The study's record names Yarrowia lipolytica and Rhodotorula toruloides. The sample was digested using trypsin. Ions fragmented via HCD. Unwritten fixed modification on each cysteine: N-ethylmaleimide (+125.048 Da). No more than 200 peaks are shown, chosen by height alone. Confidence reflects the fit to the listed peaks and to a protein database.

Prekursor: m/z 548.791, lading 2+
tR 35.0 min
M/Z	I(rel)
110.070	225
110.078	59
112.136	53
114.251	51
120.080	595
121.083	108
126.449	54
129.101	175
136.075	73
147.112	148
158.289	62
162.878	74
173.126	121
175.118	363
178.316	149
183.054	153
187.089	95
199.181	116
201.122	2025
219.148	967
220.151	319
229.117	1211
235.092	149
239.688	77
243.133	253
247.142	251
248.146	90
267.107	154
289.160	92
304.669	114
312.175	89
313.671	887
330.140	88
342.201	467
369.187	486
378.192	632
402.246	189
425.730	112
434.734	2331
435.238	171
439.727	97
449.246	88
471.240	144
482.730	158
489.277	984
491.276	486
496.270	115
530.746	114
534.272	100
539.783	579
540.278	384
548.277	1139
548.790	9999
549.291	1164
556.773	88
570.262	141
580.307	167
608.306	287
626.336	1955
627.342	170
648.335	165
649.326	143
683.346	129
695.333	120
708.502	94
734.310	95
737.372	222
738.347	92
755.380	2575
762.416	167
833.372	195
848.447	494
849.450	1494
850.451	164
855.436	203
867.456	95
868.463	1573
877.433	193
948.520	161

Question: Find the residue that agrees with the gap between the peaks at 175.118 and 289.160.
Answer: The spacing comes out at 114.042. That corresponds to asparagine (N), residue mass 114.043.

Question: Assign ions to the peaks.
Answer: 175.118 -> y(1), 289.160 -> y(2), 402.246 -> y(3), 489.277 -> y(4), 626.336 -> y(5), 313.671 -> y(5)++, 755.380 -> y(6), 378.192 -> y(6)++, 868.463 -> y(7), 434.734 -> y(7)++, 491.276 -> y(8)++, 229.117 -> b(2), 342.201 -> b(3), 471.240 -> b(4), 608.306 -> b(5), 695.333 -> b(6), 304.669 -> y(5)-H2O++, 737.372 -> y(6)-H2O, 738.347 -> y(6)-NH3, 369.187 -> y(6)-H2O++, 425.730 -> y(7)-H2O++, 201.122 -> a(2), 580.307 -> a(5), 539.783 -> prec-H2O++, 540.278 -> prec-NH3++, 548.790 -> prec++, 243.133 -> internal-IE, 267.107 -> internal-EH, 110.070 -> imm. H, 435.238 -> y(7)++ iso1, 549.291 -> prec++ iso1, 627.342 -> y(5) iso1

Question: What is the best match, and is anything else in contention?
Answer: DIIEHSLNR (confident)

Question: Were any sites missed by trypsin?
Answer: No missed cleavages.